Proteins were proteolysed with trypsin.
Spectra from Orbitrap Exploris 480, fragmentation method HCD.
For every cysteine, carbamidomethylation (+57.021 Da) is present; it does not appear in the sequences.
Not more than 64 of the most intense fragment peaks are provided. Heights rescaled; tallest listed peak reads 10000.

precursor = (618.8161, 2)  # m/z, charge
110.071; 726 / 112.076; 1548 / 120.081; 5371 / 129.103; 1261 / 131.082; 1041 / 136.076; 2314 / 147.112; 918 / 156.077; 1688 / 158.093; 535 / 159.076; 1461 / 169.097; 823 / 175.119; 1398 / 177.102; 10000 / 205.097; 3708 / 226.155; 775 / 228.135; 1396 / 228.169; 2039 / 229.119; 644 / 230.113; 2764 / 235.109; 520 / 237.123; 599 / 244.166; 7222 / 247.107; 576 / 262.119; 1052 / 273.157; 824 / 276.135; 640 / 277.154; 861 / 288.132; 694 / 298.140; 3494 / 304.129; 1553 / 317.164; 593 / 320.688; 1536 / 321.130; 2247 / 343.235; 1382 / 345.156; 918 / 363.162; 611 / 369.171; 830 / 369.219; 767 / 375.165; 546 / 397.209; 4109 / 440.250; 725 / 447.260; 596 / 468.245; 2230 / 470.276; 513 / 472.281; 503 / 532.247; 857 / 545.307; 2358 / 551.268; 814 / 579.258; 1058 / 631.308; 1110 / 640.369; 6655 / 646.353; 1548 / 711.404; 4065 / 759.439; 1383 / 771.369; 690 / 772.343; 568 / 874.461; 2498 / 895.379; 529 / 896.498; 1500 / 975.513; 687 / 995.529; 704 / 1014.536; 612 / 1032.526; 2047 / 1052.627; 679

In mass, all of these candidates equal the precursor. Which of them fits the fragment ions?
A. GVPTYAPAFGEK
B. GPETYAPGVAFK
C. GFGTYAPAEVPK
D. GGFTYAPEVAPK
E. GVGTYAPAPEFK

C

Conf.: secure, 99%
Fragment ions: 120.08 = imm(F); 129.10 = y_1-H2O; 131.08 = internal GT-CO; 136.08 = imm(Y); 147.11 = y_1; 159.08 = internal GT; 169.10 = internal AP; 177.10 = a_2; 205.10 = b_2; 226.16 = y_2-H2O; 229.12 = internal EV; 235.11 = internal YA; 244.17 = y_2; 262.12 = b_3; 298.14 = internal PAE; 320.69 = y_6^2+; 343.24 = y_3; 345.16 = b_4-H2O; 363.16 = b_4; 397.21 = internal PAEV; 472.28 = y_4; 579.26 = b_6-H2O; 640.37 = y_6; 711.40 = y_7; 874.46 = y_8; 975.51 = y_9; 1014.54 = y_10-H2O; 1032.53 = y_10